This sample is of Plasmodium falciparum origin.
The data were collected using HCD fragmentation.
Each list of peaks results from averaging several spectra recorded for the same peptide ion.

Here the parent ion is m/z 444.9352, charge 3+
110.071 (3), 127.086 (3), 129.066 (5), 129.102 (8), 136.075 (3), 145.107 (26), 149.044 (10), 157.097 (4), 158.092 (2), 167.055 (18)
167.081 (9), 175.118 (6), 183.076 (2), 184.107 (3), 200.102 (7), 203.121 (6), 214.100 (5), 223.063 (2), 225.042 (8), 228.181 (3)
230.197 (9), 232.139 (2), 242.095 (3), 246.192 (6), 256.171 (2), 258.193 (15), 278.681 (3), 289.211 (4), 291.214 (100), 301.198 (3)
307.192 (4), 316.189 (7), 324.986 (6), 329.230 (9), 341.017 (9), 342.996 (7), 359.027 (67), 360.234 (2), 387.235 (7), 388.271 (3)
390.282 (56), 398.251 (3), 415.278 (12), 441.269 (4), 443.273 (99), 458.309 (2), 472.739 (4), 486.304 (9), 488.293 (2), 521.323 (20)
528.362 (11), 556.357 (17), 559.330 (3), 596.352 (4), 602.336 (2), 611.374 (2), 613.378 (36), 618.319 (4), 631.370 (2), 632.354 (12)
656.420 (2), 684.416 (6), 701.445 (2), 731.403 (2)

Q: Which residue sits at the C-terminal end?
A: That is lysine (K).

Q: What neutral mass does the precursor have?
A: M = (m/z − 1.00728) × 3 = 1331.784 Da.

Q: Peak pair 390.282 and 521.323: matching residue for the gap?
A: Observed difference: 131.041. Matching residue: methionine (M). Residue mass: 131.040.

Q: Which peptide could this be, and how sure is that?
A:
* [+144.1021]-LANLGAQMVK[+144.1021]: 99%

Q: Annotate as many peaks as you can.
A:
GA internal 129.066
intact tag 145.107
AQ internal 200.102
a1 230.197
b1 258.193
y1 291.214
b2 329.230
y2 390.282
a3 415.278
b3 443.273
y3 521.323
a4 528.362
b4 556.357
b5-NH3 596.352
b5 613.378
y4-H2O 631.370
y4-NH3 632.354
a6 656.420
b6 684.416

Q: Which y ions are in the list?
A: y1, y2 and y3.

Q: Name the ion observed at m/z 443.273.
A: m/z 443.273, ion b3, the first 3 residues (LAN), charge 1+.

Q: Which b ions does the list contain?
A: b1, b2, b3, b4, b5 and b6.